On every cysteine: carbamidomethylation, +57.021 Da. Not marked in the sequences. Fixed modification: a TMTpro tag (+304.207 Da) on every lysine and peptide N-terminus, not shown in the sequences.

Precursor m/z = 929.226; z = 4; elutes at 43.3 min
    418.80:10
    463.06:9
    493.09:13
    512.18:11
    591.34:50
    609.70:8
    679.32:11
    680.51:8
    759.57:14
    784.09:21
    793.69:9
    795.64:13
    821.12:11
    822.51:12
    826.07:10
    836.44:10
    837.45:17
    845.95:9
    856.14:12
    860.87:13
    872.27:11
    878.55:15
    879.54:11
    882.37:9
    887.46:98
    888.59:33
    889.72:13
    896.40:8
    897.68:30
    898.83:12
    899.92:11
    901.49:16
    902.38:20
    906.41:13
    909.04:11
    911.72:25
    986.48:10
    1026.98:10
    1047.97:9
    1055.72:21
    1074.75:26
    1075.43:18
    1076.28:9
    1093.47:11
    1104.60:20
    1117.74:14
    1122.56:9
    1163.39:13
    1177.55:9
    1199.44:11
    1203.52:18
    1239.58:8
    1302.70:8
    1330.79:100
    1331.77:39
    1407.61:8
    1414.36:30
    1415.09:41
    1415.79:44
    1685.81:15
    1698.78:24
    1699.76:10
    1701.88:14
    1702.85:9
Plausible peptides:
* TGQPAQPAPSAQQPPRPPASPDEPSVAASSVGSSR [0.90]
Modifications: only the fixed ones | Molecular formula: C151[13C]7H254N46[15N]2O55 | Calculated mass: 3712.8730 Da | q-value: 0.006 | Protein: Microtubule cross-linking factor 2 (MTCL2, O94964) | Protein's organism: Homo sapiens | Neutral mass: 3712.875 Da | Order taken from the database: T1-Q3, P4-Q6, P7-A8, P9-S10, A11-Q13, P14-E23, P24-A28, S29-R35
Labelled peaks: 679.32 y7, 1104.60 y12, 1074.75 y22^2, 826.07 y25^3, 1414.36 y29^2, 591.34 b3, 1055.72 b8, 1239.58 b10, 759.57 b5 or y23^3, 887.46 b6 or y27^3

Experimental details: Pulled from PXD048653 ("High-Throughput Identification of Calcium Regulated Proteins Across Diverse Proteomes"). Sample: Homo sapiens. Proteome integral solubility alteration (PISA) thermal stability assays were used to find proteins whose thermostability changes with calcium, across human cell lysate, yeast lysate and mouse mitochondria. In these runs, HEK293T lysates treated with EGTA, calcium, magnesium or calcium plus magnesium were heated over a 42-62 °C gradient, and the soluble fractions were TMTpro-multiplexed and fractionated. Recorded for this sample: strain: HEK293T; material: cell lysate, soluble fraction after heating; treatment: thermal gradient 42-62 °C (PISA); fraction: 3. Proteolysis was carried out with trypsin. The spectra come from Orbitrap Eclipse, and fragmentation was by CID. Fragments were measured at unit resolution, so match them within 0.5 m/z.